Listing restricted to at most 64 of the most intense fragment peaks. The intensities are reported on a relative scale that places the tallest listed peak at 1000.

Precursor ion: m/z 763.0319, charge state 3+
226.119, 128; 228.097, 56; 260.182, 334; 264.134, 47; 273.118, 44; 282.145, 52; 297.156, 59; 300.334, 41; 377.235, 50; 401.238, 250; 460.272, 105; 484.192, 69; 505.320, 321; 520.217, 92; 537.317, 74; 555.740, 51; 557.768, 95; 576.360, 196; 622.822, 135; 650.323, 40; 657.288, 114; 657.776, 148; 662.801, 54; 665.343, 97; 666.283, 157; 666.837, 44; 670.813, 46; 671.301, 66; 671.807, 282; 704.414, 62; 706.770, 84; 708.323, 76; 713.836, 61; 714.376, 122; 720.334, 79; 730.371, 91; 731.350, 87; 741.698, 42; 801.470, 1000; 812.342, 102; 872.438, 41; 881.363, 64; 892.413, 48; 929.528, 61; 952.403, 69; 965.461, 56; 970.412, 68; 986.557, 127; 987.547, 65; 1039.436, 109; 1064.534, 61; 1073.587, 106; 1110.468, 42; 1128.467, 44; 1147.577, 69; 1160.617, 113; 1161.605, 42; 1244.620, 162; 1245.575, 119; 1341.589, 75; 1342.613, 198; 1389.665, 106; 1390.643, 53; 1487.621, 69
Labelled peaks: y3 (377.235) | b9 (965.461) | b10 (1064.534) | b12^2 (670.813) | y4-98 (460.272) | precursor-98^3 (730.371) | precursor-64^3 (741.698)
Sequence: R(+6)VVEDEGSSVEM(ox)EQK(+4)T(ph)PEK(+4)
Reliability: 0.70
Observed mass: 2286.074 Da

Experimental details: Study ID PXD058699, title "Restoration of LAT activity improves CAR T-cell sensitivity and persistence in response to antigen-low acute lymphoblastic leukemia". Biological source: Homo sapiens. Sample conditions: strain: Jurkat (CD22BBz CAR clone) co-incubated with NALM6; material: cells; time: 15 min co-incubation; extract: phosphopeptides (TiO2 and Fe-NTA enrichment); fraction: high pH fraction 6. Cleaved with trypsin. Spectra from Q Exactive HF-X, fragmentation method HCD.